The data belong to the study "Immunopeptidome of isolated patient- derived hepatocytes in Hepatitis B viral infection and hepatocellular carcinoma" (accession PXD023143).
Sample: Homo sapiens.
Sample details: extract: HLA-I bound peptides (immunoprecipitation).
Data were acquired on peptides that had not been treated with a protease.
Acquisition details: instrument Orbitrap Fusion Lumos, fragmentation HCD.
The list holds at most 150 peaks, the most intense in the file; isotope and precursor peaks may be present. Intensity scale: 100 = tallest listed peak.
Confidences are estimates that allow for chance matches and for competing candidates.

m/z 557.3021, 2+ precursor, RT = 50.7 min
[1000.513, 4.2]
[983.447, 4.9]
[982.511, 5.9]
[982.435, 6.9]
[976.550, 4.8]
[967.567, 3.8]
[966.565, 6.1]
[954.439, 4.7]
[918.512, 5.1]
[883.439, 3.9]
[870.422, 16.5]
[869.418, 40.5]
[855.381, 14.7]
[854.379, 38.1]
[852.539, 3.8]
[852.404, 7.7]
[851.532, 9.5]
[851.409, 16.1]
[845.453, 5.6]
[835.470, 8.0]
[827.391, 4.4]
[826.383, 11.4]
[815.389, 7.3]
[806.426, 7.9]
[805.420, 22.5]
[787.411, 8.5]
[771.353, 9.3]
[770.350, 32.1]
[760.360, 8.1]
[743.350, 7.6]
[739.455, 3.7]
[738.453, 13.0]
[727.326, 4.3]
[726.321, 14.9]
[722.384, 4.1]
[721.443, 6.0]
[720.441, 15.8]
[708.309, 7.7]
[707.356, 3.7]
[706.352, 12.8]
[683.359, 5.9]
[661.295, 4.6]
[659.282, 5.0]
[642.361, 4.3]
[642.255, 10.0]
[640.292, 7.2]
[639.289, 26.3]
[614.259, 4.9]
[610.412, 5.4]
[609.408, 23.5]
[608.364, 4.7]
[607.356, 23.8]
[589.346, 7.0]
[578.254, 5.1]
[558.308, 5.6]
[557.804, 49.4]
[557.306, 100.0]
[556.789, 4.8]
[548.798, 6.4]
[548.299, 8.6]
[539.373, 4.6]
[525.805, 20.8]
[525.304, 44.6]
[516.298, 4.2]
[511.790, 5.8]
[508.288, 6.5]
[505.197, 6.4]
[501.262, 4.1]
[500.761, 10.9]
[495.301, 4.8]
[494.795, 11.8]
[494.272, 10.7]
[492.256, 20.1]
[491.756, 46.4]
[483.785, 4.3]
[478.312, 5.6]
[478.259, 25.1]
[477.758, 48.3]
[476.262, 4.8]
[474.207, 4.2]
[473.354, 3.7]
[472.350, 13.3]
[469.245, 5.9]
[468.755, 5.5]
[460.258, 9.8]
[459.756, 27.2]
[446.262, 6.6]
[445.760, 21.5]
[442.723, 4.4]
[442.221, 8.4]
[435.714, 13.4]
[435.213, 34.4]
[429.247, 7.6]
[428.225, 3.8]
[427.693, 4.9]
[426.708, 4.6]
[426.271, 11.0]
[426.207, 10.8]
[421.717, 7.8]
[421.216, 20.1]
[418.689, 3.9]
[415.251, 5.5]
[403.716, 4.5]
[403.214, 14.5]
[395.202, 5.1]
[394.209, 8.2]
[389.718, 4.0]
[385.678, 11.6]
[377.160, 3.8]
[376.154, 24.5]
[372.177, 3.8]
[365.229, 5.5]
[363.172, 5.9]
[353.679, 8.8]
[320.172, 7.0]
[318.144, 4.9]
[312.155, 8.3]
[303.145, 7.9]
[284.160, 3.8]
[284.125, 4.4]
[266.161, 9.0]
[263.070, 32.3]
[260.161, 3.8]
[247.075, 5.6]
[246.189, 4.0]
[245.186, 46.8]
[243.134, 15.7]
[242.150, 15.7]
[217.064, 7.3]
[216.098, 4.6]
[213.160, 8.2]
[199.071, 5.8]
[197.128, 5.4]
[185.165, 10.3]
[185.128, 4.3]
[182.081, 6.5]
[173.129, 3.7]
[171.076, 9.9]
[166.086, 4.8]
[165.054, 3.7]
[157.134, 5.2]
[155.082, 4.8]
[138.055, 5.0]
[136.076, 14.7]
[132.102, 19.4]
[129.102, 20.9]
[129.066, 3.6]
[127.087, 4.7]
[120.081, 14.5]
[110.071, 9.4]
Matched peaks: y1 +L (132.10) | y2 +L (245.19) | y4 +KV (472.35) | y5 +H (609.41) | y6 +E (738.45) | y7 +L (851.53) | y7^2 (426.27) | y8 +D (966.57) | y8^2 (483.79) | b2 +M[Oxidation]D (263.07) | b3 +L (376.15) | b4 +E (505.20) | b5 +H (642.26) | b6 +K (770.35) | b6^2 (385.68) | b7 +V (869.42) | b7^2 (435.21) | b8 +L (982.51) | b8^2 (491.76) | y6-18 (720.44) | b2-64 (199.07) | b3-64 (312.16) | b5-64 (578.25) | b6-64 (706.35) | b7-64 (805.42) | b7-18 (851.41) | b7-18^2 (426.21) | a5 (614.26) | parent-64^2 (525.30) | parent-18^2 (548.30) | parent^2 (557.31) | internal-HKV (365.23) | internal-EHK (395.20) | internal-HKVL (478.31) | internal-EHKV (494.27) | internal-LEHK (508.29) | imm(H) (110.07) | y2+i (246.19) | b3+i (377.16) | b7-18^2+i (426.71) | b7^2+i (435.71) | y4+i (473.35) | b8^2+i (492.26) | parent-64^2+i (525.81) | parent-18^2+i (548.80) | parent^2+i (557.80) | parent^2+2i (558.31) | y5+i (610.41) | b6-64+i (707.36) | y6-18+i (721.44) | y6+i (739.46) | b6+i (771.35) | b7-64+i (806.43) | b7-18+i (852.40) | y7+i (852.54) | b7+i (870.42) | y8+i (967.57)
Ranking:
#1 M[Oxidation]DLEHKVLL (99%)
Mods: oxidation on M1
Formula: C49H84N12O15S
Monoisotopic mass: 1112.5900 Da
Mass error: -0.3 ppm
Share of listed intensity explained: 52%
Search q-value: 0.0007
Order not fixed by the main ion series: none